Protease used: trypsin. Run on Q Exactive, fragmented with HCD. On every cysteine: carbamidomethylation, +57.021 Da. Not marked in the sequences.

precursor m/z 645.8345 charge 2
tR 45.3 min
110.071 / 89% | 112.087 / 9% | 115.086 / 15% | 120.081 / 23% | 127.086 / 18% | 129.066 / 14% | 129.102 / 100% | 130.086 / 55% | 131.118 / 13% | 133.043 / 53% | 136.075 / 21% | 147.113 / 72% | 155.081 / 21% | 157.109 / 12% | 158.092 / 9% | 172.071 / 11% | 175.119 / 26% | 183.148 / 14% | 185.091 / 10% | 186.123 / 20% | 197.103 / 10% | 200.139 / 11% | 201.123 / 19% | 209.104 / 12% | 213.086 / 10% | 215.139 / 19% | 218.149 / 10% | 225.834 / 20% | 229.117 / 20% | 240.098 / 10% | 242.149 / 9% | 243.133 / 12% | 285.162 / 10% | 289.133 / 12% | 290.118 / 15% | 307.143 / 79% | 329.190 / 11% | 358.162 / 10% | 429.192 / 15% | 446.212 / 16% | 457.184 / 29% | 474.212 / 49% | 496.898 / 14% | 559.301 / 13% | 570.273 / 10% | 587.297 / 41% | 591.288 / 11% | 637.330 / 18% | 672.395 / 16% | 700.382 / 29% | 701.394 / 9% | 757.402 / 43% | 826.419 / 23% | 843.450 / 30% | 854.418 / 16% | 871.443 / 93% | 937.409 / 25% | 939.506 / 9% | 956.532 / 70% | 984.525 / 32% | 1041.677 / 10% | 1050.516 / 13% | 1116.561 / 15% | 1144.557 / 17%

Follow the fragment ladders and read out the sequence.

For precursor m/z 645.8345 and charge 2+: neutral mass 1289.654 Da.

Reading from the C-terminal end, the y series starts at water plus a proton (19.018):
y1 147.113: +128.095 = K
y2 307.143: +160.030 = C(+57.02)
y 591.288: +284.145 = a mass that would fit F + H, or Q + R
The gap from the last y ion to the whole peptide (MH+) is 699.37, which corresponds to a stretch that the mass alone does not identify

The b series is read from the N-terminus and starts from a proton (1.007):
b 474.212: +473.205 = a stretch that the mass alone does not identify
b 587.297: +113.085 = L/I
b 700.382: +113.085 = L/I
b 757.402: +57.020 = G
b 871.443: +114.041 = N
b 984.525: +113.082 = L/I
b 1144.557: +160.032 = C(+57.02)
The whole peptide (MH+ - H2O) lies 128.09 above the last b ion, matching K

Partial sequence: [473.205 Da]LLGNLCK. L stands for leucine or isoleucine, which have the same mass.

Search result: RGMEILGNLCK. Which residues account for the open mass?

RGME weighs 473.206, for the gap of 473.205.
Whole peptide: calculated 1289.658 Da, measured 1289.654.

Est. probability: 99%
Peak identities:
147.113	y1
307.143	y2
591.288	y5
474.212	b4
587.297	b5
700.382	b6
757.402	b7
871.443	b8
984.525	b9
1144.557	b10
129.102	y1-H2O
130.086	y1-NH3
289.133	y2-H2O
290.118	y2-NH3
1116.561	y10-H2O
197.103	b2-NH3
457.184	b4-NH3
570.273	b5-NH3
854.418	b8-NH3
559.301	a5
843.450	a8
956.532	a9
172.071	int(GN)
215.139	int(EI-CO)
243.133	int(EI)
112.087	Imm-R-NH3
133.043	Imm-C(cam)